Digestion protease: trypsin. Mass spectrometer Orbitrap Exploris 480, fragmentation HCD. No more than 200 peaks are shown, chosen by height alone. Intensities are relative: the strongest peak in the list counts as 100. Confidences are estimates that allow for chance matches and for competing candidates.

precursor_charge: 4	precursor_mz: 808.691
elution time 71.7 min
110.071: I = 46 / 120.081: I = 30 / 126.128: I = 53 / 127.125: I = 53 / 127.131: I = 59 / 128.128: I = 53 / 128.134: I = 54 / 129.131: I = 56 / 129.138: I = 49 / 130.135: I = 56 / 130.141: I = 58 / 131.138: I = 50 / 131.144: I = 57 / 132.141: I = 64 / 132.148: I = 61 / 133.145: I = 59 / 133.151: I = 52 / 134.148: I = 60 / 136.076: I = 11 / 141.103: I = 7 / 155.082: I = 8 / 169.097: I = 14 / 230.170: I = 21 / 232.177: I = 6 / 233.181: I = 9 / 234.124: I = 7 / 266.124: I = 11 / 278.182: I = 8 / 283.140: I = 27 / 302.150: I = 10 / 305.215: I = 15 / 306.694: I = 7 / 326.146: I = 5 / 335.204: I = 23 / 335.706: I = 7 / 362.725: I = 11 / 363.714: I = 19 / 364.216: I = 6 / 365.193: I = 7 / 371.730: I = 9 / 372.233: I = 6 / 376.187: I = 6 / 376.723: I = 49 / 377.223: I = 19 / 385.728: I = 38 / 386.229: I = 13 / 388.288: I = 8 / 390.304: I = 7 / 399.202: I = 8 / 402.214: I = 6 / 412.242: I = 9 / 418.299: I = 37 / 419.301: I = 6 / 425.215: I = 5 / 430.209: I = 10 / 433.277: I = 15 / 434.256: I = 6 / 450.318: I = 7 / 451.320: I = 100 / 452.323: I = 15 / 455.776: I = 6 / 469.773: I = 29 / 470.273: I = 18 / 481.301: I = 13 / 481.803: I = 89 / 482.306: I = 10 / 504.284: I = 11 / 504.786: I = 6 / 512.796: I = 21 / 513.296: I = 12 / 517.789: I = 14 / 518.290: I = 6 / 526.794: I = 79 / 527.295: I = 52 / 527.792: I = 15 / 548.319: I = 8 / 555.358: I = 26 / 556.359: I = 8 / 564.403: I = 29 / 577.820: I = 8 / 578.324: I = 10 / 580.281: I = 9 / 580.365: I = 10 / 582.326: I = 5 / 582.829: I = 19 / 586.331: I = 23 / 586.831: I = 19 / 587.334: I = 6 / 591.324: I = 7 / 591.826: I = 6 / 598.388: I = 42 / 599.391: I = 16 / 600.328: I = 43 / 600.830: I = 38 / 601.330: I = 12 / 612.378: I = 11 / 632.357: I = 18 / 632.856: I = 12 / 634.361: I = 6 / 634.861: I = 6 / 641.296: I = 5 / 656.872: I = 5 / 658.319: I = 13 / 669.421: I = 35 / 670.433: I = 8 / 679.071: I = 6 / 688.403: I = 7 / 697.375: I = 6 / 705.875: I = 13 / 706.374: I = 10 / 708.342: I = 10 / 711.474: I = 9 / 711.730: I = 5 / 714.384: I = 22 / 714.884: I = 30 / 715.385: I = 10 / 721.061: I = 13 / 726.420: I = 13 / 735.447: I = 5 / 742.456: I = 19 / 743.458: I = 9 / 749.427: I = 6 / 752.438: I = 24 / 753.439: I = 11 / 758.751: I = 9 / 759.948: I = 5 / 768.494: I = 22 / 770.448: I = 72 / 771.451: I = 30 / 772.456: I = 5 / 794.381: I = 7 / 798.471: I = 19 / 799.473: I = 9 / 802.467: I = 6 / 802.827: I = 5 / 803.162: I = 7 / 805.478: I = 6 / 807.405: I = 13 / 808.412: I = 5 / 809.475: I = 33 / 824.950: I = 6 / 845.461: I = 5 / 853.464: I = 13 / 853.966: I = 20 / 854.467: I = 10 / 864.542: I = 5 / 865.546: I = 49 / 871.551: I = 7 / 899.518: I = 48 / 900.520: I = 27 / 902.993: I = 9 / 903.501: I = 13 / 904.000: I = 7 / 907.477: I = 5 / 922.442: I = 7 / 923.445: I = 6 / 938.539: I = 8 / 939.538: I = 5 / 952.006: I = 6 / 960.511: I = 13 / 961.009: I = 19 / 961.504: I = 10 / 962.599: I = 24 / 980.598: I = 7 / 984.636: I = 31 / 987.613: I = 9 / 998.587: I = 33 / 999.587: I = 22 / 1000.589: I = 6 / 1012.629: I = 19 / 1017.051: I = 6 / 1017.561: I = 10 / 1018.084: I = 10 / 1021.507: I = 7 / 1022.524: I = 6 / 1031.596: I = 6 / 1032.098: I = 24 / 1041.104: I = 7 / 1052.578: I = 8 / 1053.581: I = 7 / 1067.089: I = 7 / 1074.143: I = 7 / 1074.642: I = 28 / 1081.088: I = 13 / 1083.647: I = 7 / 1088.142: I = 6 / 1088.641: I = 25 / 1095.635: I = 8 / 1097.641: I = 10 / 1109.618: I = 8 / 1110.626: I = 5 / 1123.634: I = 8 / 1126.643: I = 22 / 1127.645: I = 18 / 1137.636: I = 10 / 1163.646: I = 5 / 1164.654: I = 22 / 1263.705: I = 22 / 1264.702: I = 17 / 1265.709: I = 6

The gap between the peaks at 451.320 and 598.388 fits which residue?
Observed difference: 147.068. Matching residue: phenylalanine (F). Residue mass: 147.068.

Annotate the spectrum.
451.320 y(1), 598.388 y(2), 669.421 y(3), 798.471 y(4), 899.518 y(5), 998.587 y(6), 1126.643 y(7), 1263.705 y(8), 632.357 y(8) 2+, 824.950 y(13) 2+, 853.464 y(14) 2+, 902.993 y(15) 2+, 960.511 y(16) 2+, 1017.051 y(17) 2+, 418.299 b(1), 555.358 b(2), 278.182 b(2) 2+, 612.378 b(3), 306.694 b(3) 2+, 335.204 b(4) 2+, 770.448 b(5), 385.728 b(5) 2+, 434.256 b(6) 2+, 938.539 b(7), 469.773 b(7) 2+, 1052.578 b(8), 526.794 b(8) 2+, 600.328 b(9) 2+, 656.872 b(10) 2+, 714.384 b(11) 2+, 1109.618 y(7)-NH3, 952.006 y(16)-NH3 2+, 752.438 b(5)-H2O, 376.723 b(5)-H2O 2+, 517.789 b(8)-H2O 2+, 591.324 b(9)-H2O 2+, 705.875 b(11)-NH3 2+, 390.304 a(1), 742.456 a(5), 141.103 int(PA-CO), 169.097 int(PA), 266.124 int(HQ), 283.140 int(PAN), 365.193 int(VHQ), 376.187 int(FLD), 430.209 int(PANF), 658.319 int(PANFLD), 110.071 H immonium, 120.081 F immonium, 305.215 whole tag, 126.128 reporter ion, 127.125 reporter ion, 127.131 reporter ion, 128.128 reporter ion, 128.134 reporter ion, 129.131 reporter ion, 129.138 reporter ion, 130.135 reporter ion, 130.141 reporter ion, 131.138 reporter ion, 131.144 reporter ion, 132.141 reporter ion, 132.148 reporter ion, 133.145 reporter ion, 133.151 reporter ion, 134.148 reporter ion, 335.706 b(4) 2+ iso1, 377.223 b(5)-H2O 2+ iso1, 386.229 b(5) 2+ iso1, 419.301 b(1) iso1, 452.323 y(1) iso1, 470.273 b(7) 2+ iso1, 518.290 b(8)-H2O 2+ iso1, 527.295 b(8) 2+ iso1, 527.792 b(8) 2+ iso2, 556.359 b(2) iso1, 591.826 b(9)-H2O 2+ iso1, 599.391 y(2) iso1, 600.830 b(9) 2+ iso1, 601.330 b(9) 2+ iso2, 632.856 y(8) 2+ iso1, 706.374 b(11)-NH3 2+ iso1, 714.884 b(11) 2+ iso1, 715.385 b(11) 2+ iso2, 743.458 a(5) iso1, 753.439 b(5)-H2O iso1, 771.451 b(5) iso1, 772.456 b(5) iso2, 799.473 y(4) iso1, 853.966 y(14) 2+ iso1, 854.467 y(14) 2+ iso2, 900.520 y(5) iso1, 903.501 y(15) 2+ iso1, 904.000 y(15) 2+ iso2, 939.538 b(7) iso1, 961.009 y(16) 2+ iso1, 961.504 y(16) 2+ iso2, 999.587 y(6) iso1, 1000.589 y(6) iso2, 1017.561 y(17) 2+ iso1, 1053.581 b(8) iso1, 1110.626 y(7)-NH3 iso1, 1127.645 y(7) iso1, 1264.702 y(8) iso1, 1265.709 y(8) iso2

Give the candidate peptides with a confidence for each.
{"(tmtpro)-LHGGTPANFLDVGGGATVHQVTEAFK(tmtpro)": "very high, 99%"}

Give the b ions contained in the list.
b1, b2, b3, b4, b5, b6, b7, b8, b9, b10 and b11.